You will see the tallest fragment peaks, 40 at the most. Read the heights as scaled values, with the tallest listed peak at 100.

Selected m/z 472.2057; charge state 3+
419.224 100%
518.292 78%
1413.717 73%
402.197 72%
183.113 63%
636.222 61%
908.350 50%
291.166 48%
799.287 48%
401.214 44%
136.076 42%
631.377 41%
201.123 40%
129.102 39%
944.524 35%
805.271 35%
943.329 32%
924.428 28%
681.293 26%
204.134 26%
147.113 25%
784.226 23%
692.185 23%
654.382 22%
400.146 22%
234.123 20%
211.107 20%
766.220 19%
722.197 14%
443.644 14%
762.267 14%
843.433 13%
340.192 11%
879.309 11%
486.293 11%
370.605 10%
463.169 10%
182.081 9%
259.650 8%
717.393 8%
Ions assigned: 147.113 -> y1, 204.134 -> y2, 291.166 -> y3, 419.224 -> y4, 518.292 -> y5, 259.650 -> y5 2+, 631.377 -> y6, 784.226 -> b7, 129.102 -> y1-H2O, 401.214 -> y4-H2O, 402.197 -> y4-NH3, 766.220 -> b7-H2O, 879.309 -> b8-H2O
Sequence: EVATNSELVQSGK and an iron(III) ion in place of three protons (+52.911 Da), position not fixed by the fragments [90%]
Measured neutral mass: 1413.595 Da

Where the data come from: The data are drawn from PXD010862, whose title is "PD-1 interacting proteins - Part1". Species: Mus musculus. Conditions of this sample: material: CD4+ effector T cells; extract: Strep-Tactin affinity purification of PD-1 complexes. The proteins underwent trypsin digestion. Instrument: Orbitrap Fusion Lumos. Note that fragments of known charge are reported as if singly charged.